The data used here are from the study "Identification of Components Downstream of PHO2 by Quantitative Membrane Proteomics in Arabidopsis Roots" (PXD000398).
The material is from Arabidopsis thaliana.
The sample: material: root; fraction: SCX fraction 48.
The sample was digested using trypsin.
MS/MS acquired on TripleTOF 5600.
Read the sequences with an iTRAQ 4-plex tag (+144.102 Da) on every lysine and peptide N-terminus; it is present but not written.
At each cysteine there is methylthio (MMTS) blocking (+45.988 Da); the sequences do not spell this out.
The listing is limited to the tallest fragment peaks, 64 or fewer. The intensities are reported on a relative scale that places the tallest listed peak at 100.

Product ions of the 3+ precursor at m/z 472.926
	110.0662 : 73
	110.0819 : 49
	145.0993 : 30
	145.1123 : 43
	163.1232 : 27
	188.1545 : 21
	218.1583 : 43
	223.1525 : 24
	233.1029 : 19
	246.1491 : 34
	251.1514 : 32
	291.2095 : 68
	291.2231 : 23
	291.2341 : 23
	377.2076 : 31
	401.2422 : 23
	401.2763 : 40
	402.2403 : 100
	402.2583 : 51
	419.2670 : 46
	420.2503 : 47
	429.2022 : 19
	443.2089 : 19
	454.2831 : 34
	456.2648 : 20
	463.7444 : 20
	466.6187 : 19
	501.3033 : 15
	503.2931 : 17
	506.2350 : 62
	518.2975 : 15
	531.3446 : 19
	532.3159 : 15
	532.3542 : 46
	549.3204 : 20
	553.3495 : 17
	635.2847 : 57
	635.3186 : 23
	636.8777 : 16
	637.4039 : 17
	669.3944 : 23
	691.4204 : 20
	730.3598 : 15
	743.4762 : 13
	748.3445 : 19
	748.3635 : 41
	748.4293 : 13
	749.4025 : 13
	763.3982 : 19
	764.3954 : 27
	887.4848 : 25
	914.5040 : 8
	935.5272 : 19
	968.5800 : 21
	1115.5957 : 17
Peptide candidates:
1) TMEELHIQK, 99%
Bond coverage: 6 of 8
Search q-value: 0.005
Precursor neutral mass: 1415.756 Da
Explained peaks:
y1: 291.2095
y2: 419.2670
y3: 532.3542
y6++: 456.2648
b3: 506.2350
b4: 635.2847
b5: 748.3635
b6++: 443.2089
y2-NH3: 402.2403
b5-H2O: 730.3598
a1: 218.1583